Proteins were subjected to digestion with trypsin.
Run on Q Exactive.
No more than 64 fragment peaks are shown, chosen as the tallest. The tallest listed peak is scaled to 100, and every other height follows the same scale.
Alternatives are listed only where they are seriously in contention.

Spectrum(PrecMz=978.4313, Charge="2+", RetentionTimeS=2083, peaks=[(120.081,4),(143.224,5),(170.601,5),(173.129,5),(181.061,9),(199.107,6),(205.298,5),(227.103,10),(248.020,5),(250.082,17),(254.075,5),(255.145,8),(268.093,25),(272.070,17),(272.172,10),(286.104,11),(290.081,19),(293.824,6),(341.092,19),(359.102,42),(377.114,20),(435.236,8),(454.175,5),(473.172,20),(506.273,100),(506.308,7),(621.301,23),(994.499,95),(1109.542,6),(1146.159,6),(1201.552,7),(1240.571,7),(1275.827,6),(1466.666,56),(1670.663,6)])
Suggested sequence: EC(+57.02)SIPEMDPYLN(+0.98)AYPR
Certainty: confident, 99%
Runners-up: none
Modifications: carbamidomethylation on C2 and deamidation on N12; Theoretical neutral mass: 1954.8441 Da; Matched intensity: 73%; Cleavages seen: 9 of 15; Measured neutral mass: 1954.848 Da; Residues the ladder does not order: E1-C2, P5-E6, M7-D8, P9-L11, P15-R16
Interpreted peaks:
ion	m/z
y2	272.172
y3	435.236
y4	506.273
y5	621.301
y8	994.499
y10	1240.571
y12	1466.666
b2	290.081
b3	377.114
y2-NH3	255.145
b2-H2O	272.070
b3-H2O	359.102
int(PE-CO)	199.107
int(PE)	227.103
int(PEMD)	473.172